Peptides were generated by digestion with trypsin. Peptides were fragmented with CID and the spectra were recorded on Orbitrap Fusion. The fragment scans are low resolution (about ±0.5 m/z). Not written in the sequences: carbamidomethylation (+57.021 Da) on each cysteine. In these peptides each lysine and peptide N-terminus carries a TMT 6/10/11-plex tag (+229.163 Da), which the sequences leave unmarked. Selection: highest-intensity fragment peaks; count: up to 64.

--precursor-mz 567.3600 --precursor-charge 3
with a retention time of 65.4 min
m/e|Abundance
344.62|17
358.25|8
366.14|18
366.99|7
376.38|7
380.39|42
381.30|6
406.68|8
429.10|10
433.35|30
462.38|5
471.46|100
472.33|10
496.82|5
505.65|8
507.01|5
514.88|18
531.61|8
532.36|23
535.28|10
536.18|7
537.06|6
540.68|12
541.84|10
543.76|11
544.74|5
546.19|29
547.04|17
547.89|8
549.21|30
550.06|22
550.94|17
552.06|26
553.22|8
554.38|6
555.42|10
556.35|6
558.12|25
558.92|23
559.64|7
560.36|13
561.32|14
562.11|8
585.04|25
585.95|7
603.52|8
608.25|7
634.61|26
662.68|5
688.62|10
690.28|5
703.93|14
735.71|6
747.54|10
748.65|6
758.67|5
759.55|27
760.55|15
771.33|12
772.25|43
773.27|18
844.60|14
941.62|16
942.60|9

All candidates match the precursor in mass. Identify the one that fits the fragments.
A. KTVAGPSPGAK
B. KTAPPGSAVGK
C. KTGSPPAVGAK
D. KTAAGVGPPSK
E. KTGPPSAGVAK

KTAPPGSAVGK, labeled B. Ion matches (b and y): 6 for A, 20 for B, 8 for C, 10 for D and 9 for E.

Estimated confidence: 99%
Assigned peaks:
376.38 y1
380.39 b3^2
433.35 y2
462.38 y8-H2O^2
471.46 y8^2
496.82 b6-H2O^2
507.01 y9^2
532.36 y3
585.04 b8^2
603.52 y4
634.61 b9^2
747.54 y6
748.65 y6+i
759.55 b3
760.55 b3+i
844.60 y7
941.62 y8
942.60 y8+i